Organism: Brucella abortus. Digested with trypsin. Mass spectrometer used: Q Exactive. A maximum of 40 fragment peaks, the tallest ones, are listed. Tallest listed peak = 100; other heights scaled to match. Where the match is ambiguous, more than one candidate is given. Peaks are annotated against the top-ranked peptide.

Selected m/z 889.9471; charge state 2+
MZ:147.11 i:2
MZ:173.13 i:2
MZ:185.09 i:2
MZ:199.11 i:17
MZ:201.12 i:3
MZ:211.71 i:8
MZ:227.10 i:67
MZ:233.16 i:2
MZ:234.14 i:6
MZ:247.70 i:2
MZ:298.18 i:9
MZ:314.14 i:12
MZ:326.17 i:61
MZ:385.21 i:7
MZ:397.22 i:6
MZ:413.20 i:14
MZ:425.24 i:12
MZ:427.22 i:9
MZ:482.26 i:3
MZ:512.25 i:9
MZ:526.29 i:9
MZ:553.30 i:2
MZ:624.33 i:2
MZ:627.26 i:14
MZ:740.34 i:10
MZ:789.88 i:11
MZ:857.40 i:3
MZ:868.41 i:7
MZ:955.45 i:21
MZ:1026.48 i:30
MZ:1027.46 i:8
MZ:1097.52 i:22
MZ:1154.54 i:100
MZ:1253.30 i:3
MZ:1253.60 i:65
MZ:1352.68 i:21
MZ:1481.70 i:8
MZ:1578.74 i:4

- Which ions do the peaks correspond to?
  147.11 → y1
173.13 → a2
185.09 → internal SP
199.11 → internal PE-CO
201.12 → b2
227.10 → internal PE
234.14 → y2
298.18 → b3
314.14 → internal SPE
326.17 → internal PEV
385.21 → internal EVVG
413.20 → internal SPEV
425.24 → internal PEVV
427.22 → b4
482.26 → internal PEVVG
526.29 → b5
553.30 → internal PEVVGA
627.26 → y5
740.34 → y6
789.88 → y15++
868.41 → y7
955.45 → y8
1026.48 → y9
1097.52 → y10
1154.54 → y11
1253.60 → y12
1352.68 → y13
1481.70 → y14
1578.74 → y15

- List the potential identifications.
  ISPEVVGAASQIDDYSK
Certainty: 99%
Competing matches: none in contention

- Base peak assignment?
  m/z 1154.54 is assigned as y11, that is, the last 11 residues (GAASQIDDYSK), charge 1+.

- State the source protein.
  Lon protease (lon, P0C113), residues 159 to 175.

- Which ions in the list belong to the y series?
  y1, y2, y5, y6, y7, y8, y9, y10, y11, y12, y13, y14 and y15.

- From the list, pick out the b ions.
  b2, b3, b4 and b5.